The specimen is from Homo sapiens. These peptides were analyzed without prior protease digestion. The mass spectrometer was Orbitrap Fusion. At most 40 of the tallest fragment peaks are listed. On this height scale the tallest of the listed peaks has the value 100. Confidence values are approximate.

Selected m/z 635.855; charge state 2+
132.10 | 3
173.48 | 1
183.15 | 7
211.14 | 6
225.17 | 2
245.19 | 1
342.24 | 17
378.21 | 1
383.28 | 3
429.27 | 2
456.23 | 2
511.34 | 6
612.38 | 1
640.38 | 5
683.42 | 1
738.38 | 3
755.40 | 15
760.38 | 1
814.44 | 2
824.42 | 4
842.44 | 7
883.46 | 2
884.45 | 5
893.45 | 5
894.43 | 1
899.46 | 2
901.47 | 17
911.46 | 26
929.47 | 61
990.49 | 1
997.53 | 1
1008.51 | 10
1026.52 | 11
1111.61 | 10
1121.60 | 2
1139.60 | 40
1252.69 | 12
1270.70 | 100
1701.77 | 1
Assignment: RLLQEDSSPLL [very strong, 99%]
Mods: none
Formula: C55H95N15O19
Share of listed intensity explained: 91%
Protein match: Probable ATP-dependent RNA helicase DDX41 (DDX41, Q9UJV9)
Protein positions: 282-292
Protein's organism: Homo sapiens
Observed mass: 1269.695 Da
Order not shown by the fragments: R1-L3
Fragment ions: y_1 132.10; int PL-CO 183.15; int PL 211.14; y_2 245.19; y_3 342.24; b_6++ 378.21; b_3 383.28; y_4 429.27; b_8-H2O++ 456.23; b_4 511.34; a_5 612.38; b_5 640.38; b_6-NH3 738.38; b_6 755.40; y_7 760.38; a_7 814.44; b_7-H2O 824.42; b_7 842.44; a_8 901.47; b_8-H2O 911.46; b_8 929.47; b_9-H2O 1008.51; b_9 1026.52; a_10 1111.61; b_10-H2O 1121.60; b_10 1139.60; prec 1270.70